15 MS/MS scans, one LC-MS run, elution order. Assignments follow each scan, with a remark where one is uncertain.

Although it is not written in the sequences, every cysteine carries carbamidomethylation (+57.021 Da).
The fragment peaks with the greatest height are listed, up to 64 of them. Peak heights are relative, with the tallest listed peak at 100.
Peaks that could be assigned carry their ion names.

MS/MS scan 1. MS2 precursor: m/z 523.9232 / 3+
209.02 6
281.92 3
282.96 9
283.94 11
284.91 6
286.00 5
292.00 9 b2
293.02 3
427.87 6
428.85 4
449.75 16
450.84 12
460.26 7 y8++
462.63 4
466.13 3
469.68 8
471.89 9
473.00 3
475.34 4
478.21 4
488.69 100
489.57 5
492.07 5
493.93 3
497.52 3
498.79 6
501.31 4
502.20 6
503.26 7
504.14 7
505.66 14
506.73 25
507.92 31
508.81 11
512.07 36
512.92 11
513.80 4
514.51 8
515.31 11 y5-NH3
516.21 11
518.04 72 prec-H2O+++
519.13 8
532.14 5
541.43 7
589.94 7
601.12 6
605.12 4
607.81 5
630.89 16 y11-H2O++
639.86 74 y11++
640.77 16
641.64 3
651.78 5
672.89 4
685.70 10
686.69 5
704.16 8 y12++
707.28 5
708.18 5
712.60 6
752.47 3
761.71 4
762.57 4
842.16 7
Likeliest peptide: YKTEEYSHTAVNK, probability 0.30; alternatively anything else, probability 0.70
Measured neutral mass: 1568.748 Da

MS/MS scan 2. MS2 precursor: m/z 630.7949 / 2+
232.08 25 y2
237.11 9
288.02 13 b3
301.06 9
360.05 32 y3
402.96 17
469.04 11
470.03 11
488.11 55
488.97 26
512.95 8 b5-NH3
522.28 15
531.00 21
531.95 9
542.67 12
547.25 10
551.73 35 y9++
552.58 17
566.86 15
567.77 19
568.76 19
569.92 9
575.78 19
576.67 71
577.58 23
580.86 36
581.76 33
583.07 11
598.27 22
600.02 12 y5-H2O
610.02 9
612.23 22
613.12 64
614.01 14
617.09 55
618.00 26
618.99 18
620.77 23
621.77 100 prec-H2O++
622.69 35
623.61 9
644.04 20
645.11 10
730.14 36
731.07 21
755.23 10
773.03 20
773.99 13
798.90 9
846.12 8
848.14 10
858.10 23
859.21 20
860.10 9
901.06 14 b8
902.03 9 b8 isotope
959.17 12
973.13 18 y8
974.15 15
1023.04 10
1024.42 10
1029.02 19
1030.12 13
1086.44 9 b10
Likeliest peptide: SAENQLEEQGR, probability 0.99
Error: +0.8 ppm
Cleavages seen: 5 of 10
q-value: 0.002
Measured neutral mass: 1259.575 Da

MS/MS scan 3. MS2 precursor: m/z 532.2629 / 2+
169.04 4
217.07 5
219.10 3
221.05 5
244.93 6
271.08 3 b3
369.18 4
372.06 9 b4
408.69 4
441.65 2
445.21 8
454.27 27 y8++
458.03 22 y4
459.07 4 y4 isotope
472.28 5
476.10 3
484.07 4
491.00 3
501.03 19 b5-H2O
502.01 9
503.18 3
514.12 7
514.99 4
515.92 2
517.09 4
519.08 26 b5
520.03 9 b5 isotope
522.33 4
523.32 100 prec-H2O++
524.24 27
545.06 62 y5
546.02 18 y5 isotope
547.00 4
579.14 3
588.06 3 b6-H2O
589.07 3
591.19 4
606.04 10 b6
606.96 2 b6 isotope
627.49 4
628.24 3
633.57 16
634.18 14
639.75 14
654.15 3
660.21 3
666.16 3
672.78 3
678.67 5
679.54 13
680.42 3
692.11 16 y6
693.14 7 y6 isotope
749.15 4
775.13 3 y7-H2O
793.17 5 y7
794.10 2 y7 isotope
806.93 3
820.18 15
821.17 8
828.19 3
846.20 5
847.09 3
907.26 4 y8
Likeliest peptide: GVNTFSPEGR, probability 0.70; alternatively anything else, probability 0.30
Measured neutral mass: 1062.511 Da

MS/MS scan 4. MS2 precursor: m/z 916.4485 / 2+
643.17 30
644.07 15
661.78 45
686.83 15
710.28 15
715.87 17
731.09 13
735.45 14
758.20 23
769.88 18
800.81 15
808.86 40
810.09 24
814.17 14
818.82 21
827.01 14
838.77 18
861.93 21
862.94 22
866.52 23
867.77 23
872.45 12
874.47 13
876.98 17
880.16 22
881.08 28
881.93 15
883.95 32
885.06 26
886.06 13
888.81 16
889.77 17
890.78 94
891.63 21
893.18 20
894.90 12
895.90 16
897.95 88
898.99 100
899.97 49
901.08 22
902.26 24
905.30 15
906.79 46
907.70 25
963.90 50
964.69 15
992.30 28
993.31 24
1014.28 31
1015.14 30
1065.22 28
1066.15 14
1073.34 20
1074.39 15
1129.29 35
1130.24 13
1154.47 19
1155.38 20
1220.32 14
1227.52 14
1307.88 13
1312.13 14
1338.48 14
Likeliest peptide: unidentified
Measured neutral mass: 1830.882 Da

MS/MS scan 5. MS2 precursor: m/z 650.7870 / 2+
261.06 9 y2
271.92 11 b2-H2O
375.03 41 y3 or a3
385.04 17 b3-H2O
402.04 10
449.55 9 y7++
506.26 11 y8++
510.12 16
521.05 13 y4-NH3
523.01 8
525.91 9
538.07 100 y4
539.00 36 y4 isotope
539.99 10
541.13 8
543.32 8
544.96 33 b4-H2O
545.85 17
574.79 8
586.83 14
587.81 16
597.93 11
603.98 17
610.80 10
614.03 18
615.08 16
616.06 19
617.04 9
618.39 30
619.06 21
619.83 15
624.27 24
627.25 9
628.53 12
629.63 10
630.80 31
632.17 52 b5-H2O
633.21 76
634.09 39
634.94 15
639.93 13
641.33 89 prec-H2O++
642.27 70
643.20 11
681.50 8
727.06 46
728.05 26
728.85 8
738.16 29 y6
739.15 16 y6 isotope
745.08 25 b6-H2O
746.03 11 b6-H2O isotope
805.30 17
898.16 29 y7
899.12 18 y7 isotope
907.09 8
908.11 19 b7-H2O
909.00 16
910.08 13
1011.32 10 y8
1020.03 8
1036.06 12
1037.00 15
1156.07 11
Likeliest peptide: ECLCSIYNNK, probability 0.85; alternatively anything else, probability 0.15
Error: +0.5 ppm
Cleavages seen: 5 of 9
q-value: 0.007
Measured neutral mass: 1299.559 Da

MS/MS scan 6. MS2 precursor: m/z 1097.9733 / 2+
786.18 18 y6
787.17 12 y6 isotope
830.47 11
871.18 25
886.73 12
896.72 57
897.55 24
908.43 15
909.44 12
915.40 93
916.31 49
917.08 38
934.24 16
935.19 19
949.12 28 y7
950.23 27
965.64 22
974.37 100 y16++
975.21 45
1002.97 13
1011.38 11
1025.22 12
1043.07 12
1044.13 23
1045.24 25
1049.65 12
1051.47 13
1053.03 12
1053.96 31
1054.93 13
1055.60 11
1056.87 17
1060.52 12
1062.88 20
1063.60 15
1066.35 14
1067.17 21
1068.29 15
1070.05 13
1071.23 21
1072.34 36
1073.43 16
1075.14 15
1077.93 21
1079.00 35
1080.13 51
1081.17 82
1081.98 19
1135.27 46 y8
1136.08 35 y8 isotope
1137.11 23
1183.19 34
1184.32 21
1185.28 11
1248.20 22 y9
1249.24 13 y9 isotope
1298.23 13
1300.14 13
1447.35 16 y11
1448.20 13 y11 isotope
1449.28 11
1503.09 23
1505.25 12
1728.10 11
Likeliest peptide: SCPNSSDAQIWYNHCTVR, probability 0.75; alternatively anything else, probability 0.25
Measured neutral mass: 2193.932 Da

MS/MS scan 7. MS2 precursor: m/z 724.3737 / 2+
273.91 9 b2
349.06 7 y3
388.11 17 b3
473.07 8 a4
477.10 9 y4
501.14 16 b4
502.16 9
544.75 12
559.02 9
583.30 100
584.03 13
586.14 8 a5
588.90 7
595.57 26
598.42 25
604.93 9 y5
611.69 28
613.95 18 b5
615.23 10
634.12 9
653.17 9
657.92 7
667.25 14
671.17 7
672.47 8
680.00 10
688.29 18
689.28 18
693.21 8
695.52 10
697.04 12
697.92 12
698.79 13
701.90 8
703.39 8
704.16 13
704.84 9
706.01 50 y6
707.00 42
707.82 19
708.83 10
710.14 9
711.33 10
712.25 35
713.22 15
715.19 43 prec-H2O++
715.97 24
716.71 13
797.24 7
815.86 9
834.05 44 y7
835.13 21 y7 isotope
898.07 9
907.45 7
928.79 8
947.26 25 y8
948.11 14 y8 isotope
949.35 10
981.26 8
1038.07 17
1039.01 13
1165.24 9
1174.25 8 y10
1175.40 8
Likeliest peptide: CINIIQTQQMAK, probability 0.95
Error: +0.4 ppm
Cleavages seen: 8 of 11
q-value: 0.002
Measured neutral mass: 1446.733 Da

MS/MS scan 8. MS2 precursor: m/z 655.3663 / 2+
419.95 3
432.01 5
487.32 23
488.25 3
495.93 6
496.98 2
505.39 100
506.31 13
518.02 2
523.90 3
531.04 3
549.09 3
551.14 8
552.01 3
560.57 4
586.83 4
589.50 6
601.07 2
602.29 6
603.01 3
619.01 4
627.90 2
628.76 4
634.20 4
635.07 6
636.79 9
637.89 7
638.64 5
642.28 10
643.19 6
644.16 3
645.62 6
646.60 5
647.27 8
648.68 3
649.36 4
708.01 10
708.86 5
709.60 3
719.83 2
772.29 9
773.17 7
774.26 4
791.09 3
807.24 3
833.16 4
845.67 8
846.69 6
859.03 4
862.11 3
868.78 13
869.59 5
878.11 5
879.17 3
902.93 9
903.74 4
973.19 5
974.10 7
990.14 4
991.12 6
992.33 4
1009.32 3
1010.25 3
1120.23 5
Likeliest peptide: no peptide assigned
Measured neutral mass: 1308.718 Da

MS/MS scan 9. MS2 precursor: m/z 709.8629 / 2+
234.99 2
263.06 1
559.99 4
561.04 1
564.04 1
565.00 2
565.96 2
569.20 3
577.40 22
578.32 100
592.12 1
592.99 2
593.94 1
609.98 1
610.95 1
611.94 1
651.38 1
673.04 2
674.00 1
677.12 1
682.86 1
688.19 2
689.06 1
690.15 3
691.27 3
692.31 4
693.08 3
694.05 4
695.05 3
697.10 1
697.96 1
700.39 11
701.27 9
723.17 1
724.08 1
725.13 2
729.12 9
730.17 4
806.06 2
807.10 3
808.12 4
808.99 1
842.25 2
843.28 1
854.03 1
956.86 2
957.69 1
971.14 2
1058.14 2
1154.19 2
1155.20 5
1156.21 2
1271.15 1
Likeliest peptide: no reliable match
Measured neutral mass: 1417.711 Da

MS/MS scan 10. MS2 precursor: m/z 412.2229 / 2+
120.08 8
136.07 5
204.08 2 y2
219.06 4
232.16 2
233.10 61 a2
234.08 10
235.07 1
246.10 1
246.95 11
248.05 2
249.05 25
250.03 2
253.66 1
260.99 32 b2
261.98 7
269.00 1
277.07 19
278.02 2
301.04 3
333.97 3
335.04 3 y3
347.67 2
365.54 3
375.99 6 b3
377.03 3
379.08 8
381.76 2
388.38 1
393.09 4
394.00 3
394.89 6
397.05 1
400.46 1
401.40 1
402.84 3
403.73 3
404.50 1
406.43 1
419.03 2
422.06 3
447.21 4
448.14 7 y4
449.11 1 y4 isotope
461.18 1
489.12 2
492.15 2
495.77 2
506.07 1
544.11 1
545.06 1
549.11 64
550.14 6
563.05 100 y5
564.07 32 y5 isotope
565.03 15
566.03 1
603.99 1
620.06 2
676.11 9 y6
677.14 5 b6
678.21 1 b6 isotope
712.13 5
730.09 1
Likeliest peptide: FLDLMGK, probability 0.80; alternatively FIDAMVK, probability 0.05; alternatively anything else, probability 0.15
The fragments do not clearly separate these candidates.
Measured neutral mass: 822.431 Da

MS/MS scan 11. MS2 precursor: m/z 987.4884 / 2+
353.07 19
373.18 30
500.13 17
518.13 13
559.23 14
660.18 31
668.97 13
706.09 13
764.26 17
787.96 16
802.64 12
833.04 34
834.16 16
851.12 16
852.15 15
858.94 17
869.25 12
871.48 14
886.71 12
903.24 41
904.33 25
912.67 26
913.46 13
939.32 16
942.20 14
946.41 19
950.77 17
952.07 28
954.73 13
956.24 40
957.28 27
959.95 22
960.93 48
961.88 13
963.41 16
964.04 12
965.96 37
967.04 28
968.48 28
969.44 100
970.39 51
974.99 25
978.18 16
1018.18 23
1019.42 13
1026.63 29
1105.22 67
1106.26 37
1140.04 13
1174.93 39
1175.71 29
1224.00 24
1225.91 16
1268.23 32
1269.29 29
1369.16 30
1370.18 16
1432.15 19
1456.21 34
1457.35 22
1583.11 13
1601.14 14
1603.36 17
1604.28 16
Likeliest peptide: not identified
Measured neutral mass: 1972.962 Da

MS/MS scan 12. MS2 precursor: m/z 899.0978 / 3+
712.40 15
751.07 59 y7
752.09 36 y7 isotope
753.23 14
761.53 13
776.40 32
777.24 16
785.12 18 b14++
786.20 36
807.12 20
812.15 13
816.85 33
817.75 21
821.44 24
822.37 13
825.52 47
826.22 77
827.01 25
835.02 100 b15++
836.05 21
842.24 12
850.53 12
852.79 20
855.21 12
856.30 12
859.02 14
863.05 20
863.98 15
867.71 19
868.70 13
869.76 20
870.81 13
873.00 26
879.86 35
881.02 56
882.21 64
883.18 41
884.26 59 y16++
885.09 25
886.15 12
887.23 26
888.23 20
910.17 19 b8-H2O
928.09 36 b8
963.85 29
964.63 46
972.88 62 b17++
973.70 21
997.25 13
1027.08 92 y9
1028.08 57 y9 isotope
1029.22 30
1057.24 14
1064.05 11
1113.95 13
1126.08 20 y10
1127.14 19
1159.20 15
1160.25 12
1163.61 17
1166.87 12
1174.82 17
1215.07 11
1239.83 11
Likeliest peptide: AYHEQLSVPEITNSVFEPSSMMAK, probability 0.70; alternatively anything else, probability 0.30
Measured neutral mass: 2694.272 Da

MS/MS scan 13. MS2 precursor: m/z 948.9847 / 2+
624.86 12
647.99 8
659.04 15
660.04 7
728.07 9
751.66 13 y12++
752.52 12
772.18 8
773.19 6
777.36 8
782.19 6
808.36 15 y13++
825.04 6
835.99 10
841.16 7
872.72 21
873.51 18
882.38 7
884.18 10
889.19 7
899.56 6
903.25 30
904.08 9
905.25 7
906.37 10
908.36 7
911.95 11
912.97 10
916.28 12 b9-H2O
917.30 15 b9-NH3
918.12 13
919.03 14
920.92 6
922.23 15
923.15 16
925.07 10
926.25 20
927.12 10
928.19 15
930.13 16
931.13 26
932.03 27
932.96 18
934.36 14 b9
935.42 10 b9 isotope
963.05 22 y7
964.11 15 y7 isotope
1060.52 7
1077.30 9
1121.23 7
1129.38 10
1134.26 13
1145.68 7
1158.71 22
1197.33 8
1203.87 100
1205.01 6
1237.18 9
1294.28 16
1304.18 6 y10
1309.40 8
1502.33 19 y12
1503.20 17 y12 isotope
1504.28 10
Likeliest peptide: APILPTNNLPENFDWR, probability 0.40; alternatively anything else, probability 0.60
Measured neutral mass: 1895.955 Da

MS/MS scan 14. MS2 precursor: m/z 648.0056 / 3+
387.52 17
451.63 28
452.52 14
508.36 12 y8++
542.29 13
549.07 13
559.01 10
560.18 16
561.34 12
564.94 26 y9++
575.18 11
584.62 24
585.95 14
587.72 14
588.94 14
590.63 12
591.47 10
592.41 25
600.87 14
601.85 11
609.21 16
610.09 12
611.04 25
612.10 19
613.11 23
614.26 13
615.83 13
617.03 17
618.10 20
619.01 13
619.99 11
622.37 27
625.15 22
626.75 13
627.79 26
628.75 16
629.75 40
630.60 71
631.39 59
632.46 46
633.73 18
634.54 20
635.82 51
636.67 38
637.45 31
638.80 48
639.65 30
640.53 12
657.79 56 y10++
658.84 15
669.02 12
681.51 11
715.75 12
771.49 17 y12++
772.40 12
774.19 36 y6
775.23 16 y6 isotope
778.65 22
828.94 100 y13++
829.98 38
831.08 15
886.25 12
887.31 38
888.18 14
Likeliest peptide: DGLDNLWILKPWNMAR, probability 0.80; alternatively anything else, probability 0.20
Measured neutral mass: 1940.995 Da

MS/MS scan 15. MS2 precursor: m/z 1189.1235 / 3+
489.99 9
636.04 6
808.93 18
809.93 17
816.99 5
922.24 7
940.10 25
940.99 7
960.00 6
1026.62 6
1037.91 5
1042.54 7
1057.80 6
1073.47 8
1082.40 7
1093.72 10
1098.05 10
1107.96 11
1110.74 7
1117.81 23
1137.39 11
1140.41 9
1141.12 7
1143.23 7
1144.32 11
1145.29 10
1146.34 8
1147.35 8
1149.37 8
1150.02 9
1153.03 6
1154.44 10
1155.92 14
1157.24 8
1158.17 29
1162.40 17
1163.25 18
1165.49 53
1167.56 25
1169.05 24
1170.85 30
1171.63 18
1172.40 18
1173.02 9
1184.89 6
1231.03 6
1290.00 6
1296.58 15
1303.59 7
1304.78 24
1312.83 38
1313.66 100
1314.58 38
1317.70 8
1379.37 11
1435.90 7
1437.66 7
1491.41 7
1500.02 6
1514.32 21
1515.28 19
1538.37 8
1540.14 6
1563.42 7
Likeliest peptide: unassigned
Measured neutral mass: 3564.349 Da

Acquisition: The digest was prepared with trypsin. Fragmented using CID. Fragments were measured at unit resolution, so match them within 0.5 m/z.